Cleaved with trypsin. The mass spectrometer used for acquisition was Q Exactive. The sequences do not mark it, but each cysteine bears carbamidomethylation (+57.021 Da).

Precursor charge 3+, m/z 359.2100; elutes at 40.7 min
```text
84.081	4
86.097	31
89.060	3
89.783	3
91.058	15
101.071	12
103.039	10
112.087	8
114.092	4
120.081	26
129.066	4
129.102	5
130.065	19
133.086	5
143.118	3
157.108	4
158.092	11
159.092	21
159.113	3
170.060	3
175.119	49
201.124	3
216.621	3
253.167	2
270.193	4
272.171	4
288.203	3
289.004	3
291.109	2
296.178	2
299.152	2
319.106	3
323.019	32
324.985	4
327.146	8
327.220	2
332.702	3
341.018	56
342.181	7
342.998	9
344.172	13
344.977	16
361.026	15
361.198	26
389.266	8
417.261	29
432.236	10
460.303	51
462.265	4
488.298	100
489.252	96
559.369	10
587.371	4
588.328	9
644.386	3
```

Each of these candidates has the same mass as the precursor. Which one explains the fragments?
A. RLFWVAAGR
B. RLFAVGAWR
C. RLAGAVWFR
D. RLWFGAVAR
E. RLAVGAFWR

Option B: RLFAVGAWR. In terms of matched b and y ions, the counts are 3 for A, 11 for B, 2 for C, 2 for D and 3 for E.

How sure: 99%
Fragment ions:
175.119 → y1+
361.198 → y2+
432.236 → y3+
216.621 → y3++
489.252 → y4+
588.328 → y5+
270.193 → b2+
417.261 → b3+
488.298 → b4+
587.371 → b5+
644.386 → b6+
157.108 → y1-H2O+
158.092 → y1-NH3+
344.172 → y2-NH3+
253.167 → b2-NH3+
389.266 → a3+
460.303 → a4+
559.369 → a5+
101.071 → int(GA-CO)
129.066 → int(GA)
86.097 → imm(L/I)
112.087 → imm(R-NH3)
120.081 → imm(F)
159.092 → imm(W)